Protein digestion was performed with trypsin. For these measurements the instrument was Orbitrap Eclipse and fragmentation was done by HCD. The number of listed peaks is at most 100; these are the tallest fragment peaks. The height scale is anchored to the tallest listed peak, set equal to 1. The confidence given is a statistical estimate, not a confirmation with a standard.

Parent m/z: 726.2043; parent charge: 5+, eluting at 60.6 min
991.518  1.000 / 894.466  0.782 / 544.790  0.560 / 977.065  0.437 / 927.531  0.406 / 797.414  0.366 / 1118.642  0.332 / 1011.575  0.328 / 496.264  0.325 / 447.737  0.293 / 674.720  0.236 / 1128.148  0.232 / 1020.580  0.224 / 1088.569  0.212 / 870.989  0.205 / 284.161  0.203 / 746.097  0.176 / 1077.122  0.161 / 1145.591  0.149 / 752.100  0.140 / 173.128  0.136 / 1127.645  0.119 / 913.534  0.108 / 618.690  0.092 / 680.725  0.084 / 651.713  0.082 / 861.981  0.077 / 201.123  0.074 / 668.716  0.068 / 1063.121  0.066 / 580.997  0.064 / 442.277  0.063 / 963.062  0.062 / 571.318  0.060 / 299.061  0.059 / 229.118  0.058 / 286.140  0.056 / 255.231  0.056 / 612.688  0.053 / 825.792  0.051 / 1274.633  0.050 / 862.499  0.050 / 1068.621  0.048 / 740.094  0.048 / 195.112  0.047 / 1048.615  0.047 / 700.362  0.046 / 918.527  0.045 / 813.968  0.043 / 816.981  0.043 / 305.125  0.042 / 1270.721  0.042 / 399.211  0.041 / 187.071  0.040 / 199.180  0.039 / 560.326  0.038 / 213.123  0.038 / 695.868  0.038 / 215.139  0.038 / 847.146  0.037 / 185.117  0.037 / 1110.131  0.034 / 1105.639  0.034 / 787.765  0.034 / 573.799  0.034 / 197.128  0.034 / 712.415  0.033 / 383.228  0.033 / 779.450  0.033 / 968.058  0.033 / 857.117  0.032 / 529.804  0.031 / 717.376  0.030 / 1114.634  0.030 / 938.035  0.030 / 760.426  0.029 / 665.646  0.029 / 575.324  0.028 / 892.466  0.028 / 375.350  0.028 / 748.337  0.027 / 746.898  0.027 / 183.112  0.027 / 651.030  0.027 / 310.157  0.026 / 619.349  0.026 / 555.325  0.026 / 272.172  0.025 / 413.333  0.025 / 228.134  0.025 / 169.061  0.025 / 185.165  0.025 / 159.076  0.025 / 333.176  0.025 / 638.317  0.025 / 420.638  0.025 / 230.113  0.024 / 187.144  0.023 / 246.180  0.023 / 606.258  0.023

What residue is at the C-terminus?
Arginine, R.

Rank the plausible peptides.
EEKRVLGFVLLRGENIVSLTVEGPPPPEEGLPR
Est. probability: 99%

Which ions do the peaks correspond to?
159.076 = internal GE-CO, 169.061 = internal GE-H2O, 173.128 = internal SL-CO, 183.112 = internal SL-H2O, 187.071 = internal GE, 187.144 = internal LT-CO, 195.112 = internal PP, 197.128 = internal LT-H2O, 201.123 = internal SL, 215.139 = internal LT, 228.134 = internal NI, 229.118 = internal VE, 272.172 = y2, 286.140 = internal VEG, 399.211 = y7(2+), 442.277 = y4, 447.737 = y8(2+), 496.264 = y9(2+), 529.804 = b9(2+), 544.790 = y10(2+), 571.318 = y5, 580.997 = b15(3+), 618.690 = b16(3+), 651.713 = b17(3+), 680.725 = b18(3+), 700.362 = y6, 752.100 = b20(3+), 797.414 = y7, 813.968 = b14(2+), 847.146 = b23(3+), 861.981 = b15-H2O(2+), 870.989 = b15(2+), 894.466 = y8, 918.527 = b16-H2O(2+), 927.531 = b16(2+), 968.058 = b17-H2O(2+), 977.065 = b17(2+), 991.518 = y9, 1011.575 = b18-H2O(2+), 1020.580 = b18(2+), 1077.122 = b19(2+), 1088.569 = y10, 1118.642 = b20-H2O(2+), 1127.645 = b20(2+), 1128.148 = b20(2+) M+1, 1145.591 = y11, 1274.633 = y12